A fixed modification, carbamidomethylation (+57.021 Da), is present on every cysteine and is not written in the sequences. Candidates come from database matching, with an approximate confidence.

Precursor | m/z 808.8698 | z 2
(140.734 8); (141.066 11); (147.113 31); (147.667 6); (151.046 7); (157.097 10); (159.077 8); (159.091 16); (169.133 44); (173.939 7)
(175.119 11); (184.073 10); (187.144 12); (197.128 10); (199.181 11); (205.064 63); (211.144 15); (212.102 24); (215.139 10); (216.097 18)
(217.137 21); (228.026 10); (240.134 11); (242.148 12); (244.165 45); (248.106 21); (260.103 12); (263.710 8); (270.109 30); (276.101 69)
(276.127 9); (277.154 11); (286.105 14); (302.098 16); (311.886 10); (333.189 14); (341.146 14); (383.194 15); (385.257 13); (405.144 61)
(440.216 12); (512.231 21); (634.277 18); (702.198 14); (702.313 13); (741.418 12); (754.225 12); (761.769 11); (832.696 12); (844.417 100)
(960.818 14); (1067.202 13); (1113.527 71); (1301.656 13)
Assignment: M[+15.9949]GAEVPGDPLGDEWK
Reliability: 99%
Elemental formula: C70H105N17O25S
Error: +3.8 ppm
Matched intensity: 62%
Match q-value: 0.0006
Protein match: 40S ribosomal protein S6 (MMYC01_200757, A0A175WH16)
Location: 31-45
Organism: Madurella mycetomatis
Precursor neutral mass: 1615.725 Da
Peptide ends: one end was not made by the enzyme
Order not shown by the fragments: M1-G2, P6-D8, P9-L10, G11-E13
Identified fragments:
ion	m/z
y1	147.113
y2	333.189
y5	634.277
y7	844.417
y10	1113.527
b2	205.064
b3	276.101
b4	405.144
b2-CH4SO	141.066
b3-CH4SO	212.102
b4-CH4SO	341.146
b5-CH4SO	440.216
a3	248.106
VP-CO internal	169.133
VP internal	197.128
PL internal	211.144
PGD internal	270.109
GDE internal	302.098
EVPG internal	383.194
PLGDE internal	512.231
imm W	159.091

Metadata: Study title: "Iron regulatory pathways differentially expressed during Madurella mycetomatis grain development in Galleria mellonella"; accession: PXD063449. The sample was sourced from Madurella mycetomatis. Digestion enzyme: trypsin. Peptides were fragmented with HCD and the spectra were recorded on Q Exactive.